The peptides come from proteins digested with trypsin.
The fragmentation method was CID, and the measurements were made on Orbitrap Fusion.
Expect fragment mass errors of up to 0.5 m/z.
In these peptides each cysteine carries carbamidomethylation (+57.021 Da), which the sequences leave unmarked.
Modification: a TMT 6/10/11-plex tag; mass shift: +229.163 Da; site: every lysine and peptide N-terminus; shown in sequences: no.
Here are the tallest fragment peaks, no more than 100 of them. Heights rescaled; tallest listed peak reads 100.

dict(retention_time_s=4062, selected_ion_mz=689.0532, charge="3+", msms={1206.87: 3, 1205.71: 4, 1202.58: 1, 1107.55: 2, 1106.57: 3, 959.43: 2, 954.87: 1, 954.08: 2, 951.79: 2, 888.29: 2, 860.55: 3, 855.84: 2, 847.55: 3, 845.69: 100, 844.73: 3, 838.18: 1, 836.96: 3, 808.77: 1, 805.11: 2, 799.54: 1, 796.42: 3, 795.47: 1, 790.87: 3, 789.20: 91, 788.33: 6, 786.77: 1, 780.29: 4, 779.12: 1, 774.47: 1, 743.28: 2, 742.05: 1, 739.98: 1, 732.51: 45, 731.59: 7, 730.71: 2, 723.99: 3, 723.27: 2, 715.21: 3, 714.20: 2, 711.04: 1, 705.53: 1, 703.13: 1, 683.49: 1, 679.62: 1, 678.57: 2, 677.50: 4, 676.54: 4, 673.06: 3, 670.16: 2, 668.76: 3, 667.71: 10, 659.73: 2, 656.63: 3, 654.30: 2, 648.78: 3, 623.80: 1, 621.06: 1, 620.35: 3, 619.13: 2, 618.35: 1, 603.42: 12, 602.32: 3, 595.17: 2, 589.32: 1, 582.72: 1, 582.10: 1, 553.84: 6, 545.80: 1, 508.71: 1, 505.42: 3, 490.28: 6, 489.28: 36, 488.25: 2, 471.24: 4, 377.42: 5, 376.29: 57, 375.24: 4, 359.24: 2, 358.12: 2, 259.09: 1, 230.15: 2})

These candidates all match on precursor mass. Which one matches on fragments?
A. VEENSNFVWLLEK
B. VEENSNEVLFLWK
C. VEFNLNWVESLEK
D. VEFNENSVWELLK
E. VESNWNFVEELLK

Answer: E, VESNWNFVEELLK. b and y ions matched in the spectrum: 8 for A, 4 for B, 5 for C, 6 for D and 12 for E.

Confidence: 99%
Assignments: y1 (376.29); y2 (489.28); y4 (731.59); y5 (860.55); b8 (1205.71); b8++ (603.42); b9++ (667.71); b10++ (732.51); b11++ (789.20); b12++ (845.69); y1 iso1 (377.42); y2 iso1 (490.28); b8 iso1 (1206.87)